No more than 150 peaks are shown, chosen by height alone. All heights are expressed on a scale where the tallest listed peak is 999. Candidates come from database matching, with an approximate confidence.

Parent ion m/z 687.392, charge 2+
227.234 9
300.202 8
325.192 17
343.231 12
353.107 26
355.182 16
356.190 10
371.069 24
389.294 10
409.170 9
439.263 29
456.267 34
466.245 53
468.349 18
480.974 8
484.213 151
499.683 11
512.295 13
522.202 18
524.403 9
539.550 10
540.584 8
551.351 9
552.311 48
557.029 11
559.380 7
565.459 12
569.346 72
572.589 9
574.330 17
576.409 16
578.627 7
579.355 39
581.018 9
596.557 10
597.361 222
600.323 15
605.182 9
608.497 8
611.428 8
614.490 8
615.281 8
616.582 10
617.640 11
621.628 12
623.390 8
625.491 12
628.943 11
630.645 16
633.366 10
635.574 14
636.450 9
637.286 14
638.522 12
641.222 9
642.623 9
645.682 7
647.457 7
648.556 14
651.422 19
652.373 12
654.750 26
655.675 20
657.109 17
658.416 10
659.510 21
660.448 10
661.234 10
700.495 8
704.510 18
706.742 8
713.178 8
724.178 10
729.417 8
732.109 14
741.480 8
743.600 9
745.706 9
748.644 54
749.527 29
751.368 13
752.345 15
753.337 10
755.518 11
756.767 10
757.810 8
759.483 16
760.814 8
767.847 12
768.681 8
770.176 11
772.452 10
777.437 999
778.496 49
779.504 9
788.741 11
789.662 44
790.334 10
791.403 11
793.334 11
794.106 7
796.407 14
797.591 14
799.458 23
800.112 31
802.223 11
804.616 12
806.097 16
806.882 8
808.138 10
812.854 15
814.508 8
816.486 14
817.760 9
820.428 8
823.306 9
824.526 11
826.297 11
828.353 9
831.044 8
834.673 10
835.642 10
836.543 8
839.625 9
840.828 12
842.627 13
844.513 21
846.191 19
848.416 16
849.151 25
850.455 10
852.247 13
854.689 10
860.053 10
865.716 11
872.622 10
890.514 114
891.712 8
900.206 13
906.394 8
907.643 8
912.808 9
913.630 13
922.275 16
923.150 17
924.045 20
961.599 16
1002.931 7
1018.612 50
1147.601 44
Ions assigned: y7 = 777.437 | y8 = 890.514 | y10 = 1018.612 | y11 = 1147.601 | y11++ = 574.330 | b6 = 597.361 | b6-H2O = 579.355
Match: ILEGAIPGTFVTR, good
Mods: none
Theoretical neutral mass: 1372.7715 Da
Intensity explained: 41%
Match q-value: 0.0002
Precursor neutral mass: 1372.769 Da
Residues whose order the peaks leave open: G4-A5, P7-R13

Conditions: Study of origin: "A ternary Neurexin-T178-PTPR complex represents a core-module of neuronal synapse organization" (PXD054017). Species in the dataset: Mus musculus and Rattus norvegicus. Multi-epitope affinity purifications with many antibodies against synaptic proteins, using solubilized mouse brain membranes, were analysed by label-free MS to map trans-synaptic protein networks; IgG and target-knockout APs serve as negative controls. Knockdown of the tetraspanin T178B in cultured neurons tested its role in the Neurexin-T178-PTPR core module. Sample details: material: brain membrane fraction; treatment: affinity purification with anti-NRX1A; method: Orbitrap Elite, CID top10. The proteins had been digested by trypsin. Precursor fragmentation: CID.